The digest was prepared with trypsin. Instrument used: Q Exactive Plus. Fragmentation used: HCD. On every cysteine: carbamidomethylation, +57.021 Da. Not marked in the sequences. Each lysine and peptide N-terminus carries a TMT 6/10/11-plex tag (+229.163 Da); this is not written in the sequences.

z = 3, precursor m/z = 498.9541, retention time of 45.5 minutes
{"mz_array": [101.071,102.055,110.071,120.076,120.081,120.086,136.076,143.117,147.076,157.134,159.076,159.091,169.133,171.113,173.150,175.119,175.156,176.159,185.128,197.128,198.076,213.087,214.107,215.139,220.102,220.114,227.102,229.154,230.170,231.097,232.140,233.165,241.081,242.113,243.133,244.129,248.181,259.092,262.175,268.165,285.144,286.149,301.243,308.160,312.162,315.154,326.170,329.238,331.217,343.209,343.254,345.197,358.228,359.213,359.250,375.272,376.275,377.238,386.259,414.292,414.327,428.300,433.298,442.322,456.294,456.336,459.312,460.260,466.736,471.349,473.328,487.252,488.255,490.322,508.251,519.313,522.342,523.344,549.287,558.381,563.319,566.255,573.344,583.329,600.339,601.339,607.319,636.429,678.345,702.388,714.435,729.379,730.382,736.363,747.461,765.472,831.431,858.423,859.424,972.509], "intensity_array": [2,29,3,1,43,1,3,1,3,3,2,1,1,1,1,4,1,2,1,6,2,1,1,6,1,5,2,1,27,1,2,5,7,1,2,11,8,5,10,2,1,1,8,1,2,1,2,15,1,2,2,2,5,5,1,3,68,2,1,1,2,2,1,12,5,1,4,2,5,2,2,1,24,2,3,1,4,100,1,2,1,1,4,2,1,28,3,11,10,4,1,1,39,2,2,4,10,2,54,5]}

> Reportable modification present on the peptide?
No, nothing to report.

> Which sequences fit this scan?
EELEEIFK 99%

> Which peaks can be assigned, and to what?
523.344 (y2), 376.275 (y1), 859.424 (b5), 120.081 (imm(F)), 730.382 (b4), 102.055 (imm(E)), 601.339 (b3), 230.170 (intact tag), 488.255 (b2), 636.429 (y3), 262.175 (y2(2+)), 831.431 (a5), 241.081 (internal-EE-H2O), 215.139 (internal-EL-CO), 259.092 (internal-EE), 359.213 (b1), 972.509 (b6), 573.344 (a3), 765.472 (y4), 702.388 (a4), 243.133 (internal-EL), 460.260 (a2), 747.461 (y4-H2O), 583.329 (b3-H2O), 231.097 (internal-EE-CO), 359.250 (y1-NH3), 331.217 (a1)